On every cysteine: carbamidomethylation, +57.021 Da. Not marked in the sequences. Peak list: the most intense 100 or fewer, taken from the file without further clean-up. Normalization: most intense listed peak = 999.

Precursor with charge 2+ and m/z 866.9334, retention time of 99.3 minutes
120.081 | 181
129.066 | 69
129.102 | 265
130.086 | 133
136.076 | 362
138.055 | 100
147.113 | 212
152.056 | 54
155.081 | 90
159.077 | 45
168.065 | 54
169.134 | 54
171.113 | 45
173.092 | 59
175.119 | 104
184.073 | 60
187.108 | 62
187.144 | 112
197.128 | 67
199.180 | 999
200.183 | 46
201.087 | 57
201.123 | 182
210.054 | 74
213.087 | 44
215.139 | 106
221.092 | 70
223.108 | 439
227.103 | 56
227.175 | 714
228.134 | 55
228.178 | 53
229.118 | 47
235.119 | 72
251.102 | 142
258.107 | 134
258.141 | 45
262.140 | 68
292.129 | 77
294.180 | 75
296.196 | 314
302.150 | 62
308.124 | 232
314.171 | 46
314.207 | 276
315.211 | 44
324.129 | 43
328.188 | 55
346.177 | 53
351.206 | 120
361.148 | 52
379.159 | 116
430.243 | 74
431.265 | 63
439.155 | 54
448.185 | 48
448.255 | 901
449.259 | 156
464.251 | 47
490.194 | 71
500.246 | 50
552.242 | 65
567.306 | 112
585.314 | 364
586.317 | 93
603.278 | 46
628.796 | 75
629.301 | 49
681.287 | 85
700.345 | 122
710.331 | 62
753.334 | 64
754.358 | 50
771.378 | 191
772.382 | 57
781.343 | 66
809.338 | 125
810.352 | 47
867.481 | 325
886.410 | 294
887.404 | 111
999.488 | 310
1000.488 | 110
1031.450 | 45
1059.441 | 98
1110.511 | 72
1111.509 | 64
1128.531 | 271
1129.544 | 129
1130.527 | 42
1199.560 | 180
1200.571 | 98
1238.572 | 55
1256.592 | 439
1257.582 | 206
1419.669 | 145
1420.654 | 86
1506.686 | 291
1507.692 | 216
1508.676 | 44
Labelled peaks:
mz,ion
120.081,imm(F)
129.066,int. GA
129.102,y1-H2O
130.086,y1-NH3
136.076,imm(Y)
147.113,y1
155.081,int. PG
173.092,int. AE-CO
199.180,a2
200.183,a2 iso1
201.087,int. AE
201.123,int. LS
221.092,int. YG
223.108,int. SY-CO
227.175,b2
228.178,b2 iso1
229.118,int. LD
235.119,int. HP
251.102,int. SY
258.107,int. GAE
292.129,int. YGA
294.180,y2
296.196,b3-H2O
302.150,int. PGF
308.124,int. SYG
314.171,int. AEL
314.207,b3
315.211,b3 iso1
324.129,int. ADH
351.206,y3
379.159,int. SYGA
430.243,y4-H2O
439.155,int. DADH
448.255,y4
449.259,y4 iso1
500.246,y9 2+
585.314,y5
586.317,y5 iso1
628.796,y12 2+
629.301,y12 2+ iso1
700.345,y6
710.331,y13 2+
754.358,y7-NH3
771.378,y7
772.382,y7 iso1
886.410,y8
999.488,y9
1000.488,y9 iso1
1110.511,y10-H2O
1111.509,y10-H2O iso1
1128.531,y10
1129.544,y10 iso1
1130.527,b11-H2O
1199.560,y11
1200.571,y11 iso1
1238.572,y12-H2O
1256.592,y12
1506.686,y14
1507.692,y14 iso1
Proposed peptides:
#1 ILSYGAELDADHPGFK (confidence 99%)
PTMs: none; Chemical formula: C79H117N19O25; Theoretical neutral mass: 1731.8468 Da; Matched intensity: 76%; Neutral mass: 1731.852 Da; Order not shown by the fragments: none

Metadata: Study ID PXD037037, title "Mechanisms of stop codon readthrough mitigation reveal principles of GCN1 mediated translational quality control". Species in the dataset: Caenorhabditis elegans and Homo sapiens. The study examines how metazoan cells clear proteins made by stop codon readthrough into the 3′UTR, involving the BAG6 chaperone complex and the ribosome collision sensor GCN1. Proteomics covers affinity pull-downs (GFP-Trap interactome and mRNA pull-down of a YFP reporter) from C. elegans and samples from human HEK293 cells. Proteins were digested with trypsin. Spectra were acquired by HCD fragmentation; the instrument was Q Exactive HF.